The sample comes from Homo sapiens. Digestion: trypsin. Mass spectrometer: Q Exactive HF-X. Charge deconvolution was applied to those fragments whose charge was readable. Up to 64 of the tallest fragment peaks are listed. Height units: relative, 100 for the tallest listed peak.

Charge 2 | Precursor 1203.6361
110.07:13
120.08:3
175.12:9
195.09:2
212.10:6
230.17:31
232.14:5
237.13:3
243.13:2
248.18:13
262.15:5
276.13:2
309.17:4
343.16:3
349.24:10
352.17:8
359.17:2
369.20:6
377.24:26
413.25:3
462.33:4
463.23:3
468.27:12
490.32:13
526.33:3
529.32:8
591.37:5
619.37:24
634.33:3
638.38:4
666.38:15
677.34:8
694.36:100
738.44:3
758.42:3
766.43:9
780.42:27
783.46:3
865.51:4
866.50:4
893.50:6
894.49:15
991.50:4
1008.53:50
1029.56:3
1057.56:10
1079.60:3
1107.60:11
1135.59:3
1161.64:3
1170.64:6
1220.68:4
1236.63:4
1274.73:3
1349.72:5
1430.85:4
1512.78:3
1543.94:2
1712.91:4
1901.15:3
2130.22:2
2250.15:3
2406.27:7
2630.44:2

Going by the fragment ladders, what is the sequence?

For precursor m/z 1203.6361 and charge 2+: neutral mass 2405.258 Da.

y fragments, read from the C-terminus, starting with one water and one proton (19.018):
y1 175.12: +156.10 = R
y2 232.14: +57.02 = G
y3 369.20: +137.06 = H
y4 468.27: +99.07 = V
y6 694.36: +226.09 = a gap, perhaps E + P
y(n) 1135.59: +441.23 = residues not identified by this step
y(n) 1236.63: +101.04 = T
y(n) 1349.72: +113.09 = L/I
y(n) 1512.78: +163.06 = Y
Last y -> MH+ (whole peptide): 893.48 = residues not identified by this step

Reading the b ions from the N-terminus, with a proton (1.007) as the start:
b1 377.24: +376.23 = F with the terminal +229.16
b2 490.32: +113.08 = L/I
b3 619.37: +129.05 = E
b4 766.43: +147.06 = F
b5 894.49: +128.06 = Q
b6 1057.56: +163.07 = Y
b7 1170.64: +113.08 = L/I
b(n) 1712.91: +542.27 = residues not identified by this step

Together the steps give [TMT6plex]-FLEFQYLT<441.23><226.09>VHGR, with each open stretch written as its mass. Each L may be isoleucine.

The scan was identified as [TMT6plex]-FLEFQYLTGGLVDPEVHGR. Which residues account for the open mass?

Gap 441.23 -> GGLVD (441.222)
Gap 226.09 -> PE (226.095)
Peptide mass: 2405.258 Da (calculated).

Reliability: 99%
Peak labels:
175.12 → y1+
232.14 → y2+
369.20 → y3+
468.27 → y4+
694.36 → y6+
1135.59 → y11+
1236.63 → y12+
1349.72 → y13+
1512.78 → y14+
377.24 → b1+
490.32 → b2+
619.37 → b3+
766.43 → b4+
894.49 → b5+
1057.56 → b6+
1170.64 → b7+
1712.91 → b13+
352.17 → y3-NH3+
677.34 → y6-NH3+
349.24 → a1+
462.33 → a2+
591.37 → a3+
738.44 → a4+
866.50 → a5+
1029.56 → a6+
2406.27 → parent+
195.09 → int(HG)
237.13 → int(VH)
243.13 → int(LE)
276.13 → int(FQ)
463.23 → int(PEVH)
110.07 → imm H
120.08 → imm F
230.17 → cleaved tag